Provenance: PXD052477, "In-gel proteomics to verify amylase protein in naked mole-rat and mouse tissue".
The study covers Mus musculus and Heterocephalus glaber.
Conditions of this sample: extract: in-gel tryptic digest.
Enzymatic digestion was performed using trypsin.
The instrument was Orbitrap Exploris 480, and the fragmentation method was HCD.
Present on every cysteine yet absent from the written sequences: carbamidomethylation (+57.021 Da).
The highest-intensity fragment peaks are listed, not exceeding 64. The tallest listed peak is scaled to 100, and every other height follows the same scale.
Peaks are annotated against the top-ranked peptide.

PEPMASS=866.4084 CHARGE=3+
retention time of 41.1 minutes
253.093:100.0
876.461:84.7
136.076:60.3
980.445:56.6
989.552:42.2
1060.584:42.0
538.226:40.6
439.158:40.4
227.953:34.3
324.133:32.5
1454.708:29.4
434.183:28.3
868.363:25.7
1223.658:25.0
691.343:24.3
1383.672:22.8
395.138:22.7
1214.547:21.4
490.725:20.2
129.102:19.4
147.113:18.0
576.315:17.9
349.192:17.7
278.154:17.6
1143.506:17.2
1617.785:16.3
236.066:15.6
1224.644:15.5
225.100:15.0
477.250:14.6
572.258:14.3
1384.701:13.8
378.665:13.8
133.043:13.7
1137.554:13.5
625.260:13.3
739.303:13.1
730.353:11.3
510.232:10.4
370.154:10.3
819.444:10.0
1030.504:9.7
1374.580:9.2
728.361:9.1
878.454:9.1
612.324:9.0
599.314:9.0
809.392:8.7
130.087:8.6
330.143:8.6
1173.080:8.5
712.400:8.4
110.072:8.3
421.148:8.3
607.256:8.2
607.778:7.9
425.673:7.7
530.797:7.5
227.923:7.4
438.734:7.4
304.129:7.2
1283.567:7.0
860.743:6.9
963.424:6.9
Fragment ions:
y1+ 147.113
y2+ 278.154
y3+ 349.192
y4+ 477.250
y5+ 576.315
y6+ 691.343
y7+ 819.444
y8+ 876.461
y8++ 438.734
y9+ 989.552
y10+ 1060.584
y10++ 530.797
y11+ 1223.658
y11++ 612.324
y12+ 1383.672
y13+ 1454.708
y14+ 1617.785
y14++ 809.392
y18++ 1030.504
y20++ 1137.554
y21++ 1173.080
b2+ 253.093
b3+ 324.133
b4+ 439.158
b5+ 538.226
b6+ 625.260
b7+ 739.303
b7++ 370.154
b8++ 434.183
b9+ 980.445
b9++ 490.725
b10+ 1143.506
b10++ 572.258
b11+ 1214.547
b11++ 607.778
b12+ 1374.580
y1-H2O+ 129.102
y1-NH3+ 130.087
b4-H2O+ 421.148
b6-H2O+ 607.256
b6-H2O++ 304.129
b8-NH3++ 425.673
b9-NH3+ 963.424
a2+ 225.100
a5+ 510.232
p-NH3+++ 860.743
int. SNQ 330.143
int. YAC 395.138
H immonium 110.072
C(cam) immonium 133.043
Y immonium 136.076
Peptide call: DHADVSNQLYACYAIGKDVQAMK
Estimated probability: 0.99
Modifications: only the fixed ones
Calculated monoisotopic mass: 2596.2050 Da
Error: -0.6 ppm
Matched intensity: 86%
Observed mass: 2596.203 Da